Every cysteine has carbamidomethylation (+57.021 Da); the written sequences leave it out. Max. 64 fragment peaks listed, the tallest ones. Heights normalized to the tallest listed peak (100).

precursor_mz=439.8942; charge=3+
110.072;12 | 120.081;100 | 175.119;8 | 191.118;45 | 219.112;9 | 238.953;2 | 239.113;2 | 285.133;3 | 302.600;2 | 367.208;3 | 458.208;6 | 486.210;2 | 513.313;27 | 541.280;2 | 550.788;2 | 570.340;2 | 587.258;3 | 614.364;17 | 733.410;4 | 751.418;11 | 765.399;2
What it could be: {"AFGGSFHTPQIR": "probable, 90%"}
Mods: none
Molecular formula: C60H88N18O16
Theoretical neutral mass: 1316.6626 Da
Mass error: -1.4 ppm
Share of listed intensity explained: 92%
Bond coverage: 5 of 11
Precursor neutral mass: 1316.661 Da
Residues whose order the peaks leave open: A1-F2, G3-F6, P9-I11
Explained peaks: immonium H 110.072; immonium F 120.081; y1 175.119; a2 191.118; b2 219.112; internal-HT 239.113; internal-FH 285.133; y6-H2O(2+) 367.208; y4 513.313; y10-H2O(2+) 541.280; y5 614.364; y6-H2O 733.410; y6 751.418

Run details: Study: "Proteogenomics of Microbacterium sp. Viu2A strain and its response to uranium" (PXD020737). organism=Microbacterium sp. Shotgun proteomics of the bacterium Microbacterium sp. Viu2A exposed to 10 µM uranyl nitrate versus an unexposed control. Cells were sampled 30 min, 4 h and 24 h after exposure, and proteins were identified against a database derived from the strain's complete genome. The sample: strain: Viu2A. Peptides were generated by digestion with trypsin. Spectra from Q Exactive HF.